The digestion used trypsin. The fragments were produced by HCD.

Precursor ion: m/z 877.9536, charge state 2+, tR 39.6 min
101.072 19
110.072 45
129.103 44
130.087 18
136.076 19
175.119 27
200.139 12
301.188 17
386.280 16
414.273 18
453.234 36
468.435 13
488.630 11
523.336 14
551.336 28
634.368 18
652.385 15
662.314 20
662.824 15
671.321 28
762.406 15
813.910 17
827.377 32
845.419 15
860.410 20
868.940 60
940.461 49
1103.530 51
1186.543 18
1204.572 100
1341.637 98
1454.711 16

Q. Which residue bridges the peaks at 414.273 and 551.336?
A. A residue mass of 137.059, that of histidine (H), matches the observed gap of 137.063.

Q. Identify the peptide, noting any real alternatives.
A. KATIHTYLATSDMFR
Posterior probability: 0.99

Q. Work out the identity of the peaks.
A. 110.072 = imm. H; 136.076 = imm. Y; 175.119 = y1; 200.139 = b2; 301.188 = b3; 386.280 = a4; 414.273 = b4; 453.234 = y3; 523.336 = a5; 551.336 = b5; 634.368 = b6-H2O; 652.385 = b6; 662.314 = y11-H2O 2+; 671.321 = y11 2+; 813.910 = y14 2+; 827.377 = y7; 868.940 = parent-H2O 2+; 940.461 = y8; 1103.530 = y9; 1186.543 = y10-H2O; 1204.572 = y10; 1341.637 = y11; 1454.711 = y12

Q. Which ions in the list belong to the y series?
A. y1, y3, y7, y8, y9, y10, y11, y12 and y14.

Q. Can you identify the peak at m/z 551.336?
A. m/z 551.336 is identified as b5, representing the first 5 residues (KATIH), charge 1+.